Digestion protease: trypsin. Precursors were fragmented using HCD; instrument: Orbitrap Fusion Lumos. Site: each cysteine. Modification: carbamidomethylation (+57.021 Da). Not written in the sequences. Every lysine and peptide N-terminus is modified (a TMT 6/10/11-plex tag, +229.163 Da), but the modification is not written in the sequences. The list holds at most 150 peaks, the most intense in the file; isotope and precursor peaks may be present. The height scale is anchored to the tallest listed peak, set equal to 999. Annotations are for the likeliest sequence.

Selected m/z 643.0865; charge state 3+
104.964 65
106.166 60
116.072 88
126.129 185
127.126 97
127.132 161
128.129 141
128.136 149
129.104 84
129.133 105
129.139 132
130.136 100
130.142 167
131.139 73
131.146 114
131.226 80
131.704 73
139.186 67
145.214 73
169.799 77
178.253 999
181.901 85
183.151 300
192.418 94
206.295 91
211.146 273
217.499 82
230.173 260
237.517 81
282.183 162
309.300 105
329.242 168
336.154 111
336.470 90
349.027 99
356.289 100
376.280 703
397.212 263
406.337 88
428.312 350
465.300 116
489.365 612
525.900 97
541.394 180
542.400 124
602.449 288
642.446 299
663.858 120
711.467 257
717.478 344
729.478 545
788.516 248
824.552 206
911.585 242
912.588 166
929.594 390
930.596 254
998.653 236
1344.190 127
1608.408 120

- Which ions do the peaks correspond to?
  376.28 (y1) | 489.37 (y2) | 602.45 (y3) | 717.48 (y4) | 788.52 (y5) | 998.65 (y7) | 329.24 (b1) | 428.31 (b2) | 541.39 (b3) | 729.48 (b5) | 929.59 (b7) | 711.47 (b5-H2O) | 824.55 (b6-H2O) | 911.59 (b7-H2O) | 183.15 (int(PL-CO)) | 211.15 (int(PL)) | 282.18 (int(PLA)) | 397.21 (int(PLAD)) | 230.17 (intact tag) | 126.13 (reporter ion) | 127.13 (reporter ion) | 127.13 (reporter ion) | 128.13 (reporter ion) | 128.14 (reporter ion) | 129.13 (reporter ion) | 129.14 (reporter ion) | 130.14 (reporter ion) | 130.14 (reporter ion) | 131.14 (reporter ion) | 131.15 (reporter ion) | 542.40 (b3 isotope) | 912.59 (b7-H2O isotope) | 930.60 (b7 isotope)

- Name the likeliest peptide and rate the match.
  VVITSISPLADLIK 0.99

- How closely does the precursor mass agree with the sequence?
  Calc. m/z 643.0796, error +10.7 ppm.

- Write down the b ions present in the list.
  b1, b2, b3, b5 and b7.

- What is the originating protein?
  Periplasmic solute binding protein (Dhaf_2998, B8FYU8), residues 39 to 52.

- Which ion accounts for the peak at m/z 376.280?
  The peak at m/z 376.280 belongs to y1, i.e. the last residue (K), charge 1+.